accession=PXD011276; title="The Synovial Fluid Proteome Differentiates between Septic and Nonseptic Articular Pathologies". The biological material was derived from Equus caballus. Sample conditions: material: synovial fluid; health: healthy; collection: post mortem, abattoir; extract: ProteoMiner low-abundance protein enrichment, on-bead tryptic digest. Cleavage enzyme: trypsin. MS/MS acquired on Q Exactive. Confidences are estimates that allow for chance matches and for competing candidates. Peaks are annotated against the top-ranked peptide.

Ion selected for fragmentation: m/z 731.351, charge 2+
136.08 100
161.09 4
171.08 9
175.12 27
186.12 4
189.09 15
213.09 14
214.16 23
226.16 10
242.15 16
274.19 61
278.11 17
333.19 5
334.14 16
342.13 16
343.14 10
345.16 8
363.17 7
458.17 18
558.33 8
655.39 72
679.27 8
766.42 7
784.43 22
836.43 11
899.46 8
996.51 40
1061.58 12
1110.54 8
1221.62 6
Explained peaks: 136.08 = Y immonium, 161.09 = a2, 171.08 = b2-18, 175.12 = y1, 189.09 = b2, 213.09 = PD internal, 226.16 = PK internal, 278.11 = YN internal, 333.19 = y3, 334.14 = b3-18, 342.13 = PDE internal, 558.33 = y5, 655.39 = y6, 766.42 = y7-18, 784.43 = y7, 899.46 = y8, 996.51 = y9, 1110.54 = y10
ID: TSYNPDEPPKTGR - near certain, 99%
Mods: none
Elemental formula: C62H96N18O23
Monoisotopic mass: 1460.6896 Da
Explained intensity: 68%
Bonds covered: 9 of 12
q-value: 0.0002
Protein: Fibrinogen gamma chain (FGG, F6W2Y1)
Protein's organism: Equus caballus
Precursor neutral mass: 1460.687 Da